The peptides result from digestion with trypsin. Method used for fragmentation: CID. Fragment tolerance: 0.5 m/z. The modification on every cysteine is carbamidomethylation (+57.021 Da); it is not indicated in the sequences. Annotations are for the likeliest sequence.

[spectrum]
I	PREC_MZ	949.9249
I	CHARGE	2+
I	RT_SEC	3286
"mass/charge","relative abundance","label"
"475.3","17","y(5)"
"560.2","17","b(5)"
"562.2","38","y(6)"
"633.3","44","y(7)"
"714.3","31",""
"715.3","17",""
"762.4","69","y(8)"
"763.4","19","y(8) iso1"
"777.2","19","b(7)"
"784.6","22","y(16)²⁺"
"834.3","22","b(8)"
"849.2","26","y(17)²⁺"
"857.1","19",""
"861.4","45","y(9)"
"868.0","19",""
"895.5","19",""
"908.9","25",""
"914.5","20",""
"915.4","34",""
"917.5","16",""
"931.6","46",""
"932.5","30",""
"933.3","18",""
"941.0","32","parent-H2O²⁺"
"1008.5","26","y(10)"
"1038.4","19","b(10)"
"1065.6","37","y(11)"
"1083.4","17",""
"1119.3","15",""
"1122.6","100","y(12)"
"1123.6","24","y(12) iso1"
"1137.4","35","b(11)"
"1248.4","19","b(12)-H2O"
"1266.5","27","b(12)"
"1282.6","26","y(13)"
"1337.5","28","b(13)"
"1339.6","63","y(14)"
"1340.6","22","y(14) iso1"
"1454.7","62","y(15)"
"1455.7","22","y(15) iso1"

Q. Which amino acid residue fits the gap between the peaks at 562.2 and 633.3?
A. Spacing 71.1 -> alanine (A), residue mass 71.0.

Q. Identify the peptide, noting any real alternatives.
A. SDEIDGCGGFVEASSGLAK (confident, 99%)

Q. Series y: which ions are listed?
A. y5, y6, y7, y8, y9, y10, y11, y12, y13, y14, y15, y16 and y17.